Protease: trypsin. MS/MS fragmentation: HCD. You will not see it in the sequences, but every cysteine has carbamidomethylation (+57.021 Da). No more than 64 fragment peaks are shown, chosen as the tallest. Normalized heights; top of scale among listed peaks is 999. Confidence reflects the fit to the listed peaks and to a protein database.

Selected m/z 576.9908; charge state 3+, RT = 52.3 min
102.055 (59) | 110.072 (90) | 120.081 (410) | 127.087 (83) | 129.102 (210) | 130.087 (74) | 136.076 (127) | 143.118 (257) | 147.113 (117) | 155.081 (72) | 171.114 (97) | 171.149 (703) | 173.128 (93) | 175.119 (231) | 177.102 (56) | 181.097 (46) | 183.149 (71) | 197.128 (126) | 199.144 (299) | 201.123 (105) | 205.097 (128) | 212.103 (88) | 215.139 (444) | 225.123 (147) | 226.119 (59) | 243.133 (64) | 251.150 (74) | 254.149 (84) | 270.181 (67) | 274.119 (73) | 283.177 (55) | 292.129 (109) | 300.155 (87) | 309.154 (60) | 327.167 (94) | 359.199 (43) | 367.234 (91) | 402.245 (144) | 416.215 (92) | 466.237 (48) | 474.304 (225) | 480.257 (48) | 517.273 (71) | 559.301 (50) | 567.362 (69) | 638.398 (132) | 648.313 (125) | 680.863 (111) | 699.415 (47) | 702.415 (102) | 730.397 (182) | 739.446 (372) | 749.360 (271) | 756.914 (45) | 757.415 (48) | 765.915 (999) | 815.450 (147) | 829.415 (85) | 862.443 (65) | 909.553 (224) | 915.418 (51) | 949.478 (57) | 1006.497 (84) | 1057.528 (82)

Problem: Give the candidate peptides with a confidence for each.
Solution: VVAVSRTQADLDSLVR
How sure: 99%

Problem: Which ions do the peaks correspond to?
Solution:
mz,ion
171.149,a2
175.119,y1
199.144,b2
270.181,b3
300.155,ADL internal
474.304,y4
559.301,y10++
680.863,y12++
702.415,y6
730.397,y13++
756.914,y14-H2O++
757.415,y14-H2O++ 13C
765.915,y14++
815.450,y15++

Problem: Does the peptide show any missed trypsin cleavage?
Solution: The peptide has 1, after R6.

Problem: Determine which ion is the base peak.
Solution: m/z 765.915 is y14++: the last 14 residues (AVSRTQADLDSLVR), charge 2+.

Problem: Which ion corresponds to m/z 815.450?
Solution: The ion at m/z 815.450 is y15++, corresponding to the last 15 residues (VAVSRTQADLDSLVR), charge 2+.

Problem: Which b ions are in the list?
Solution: b2 and b3.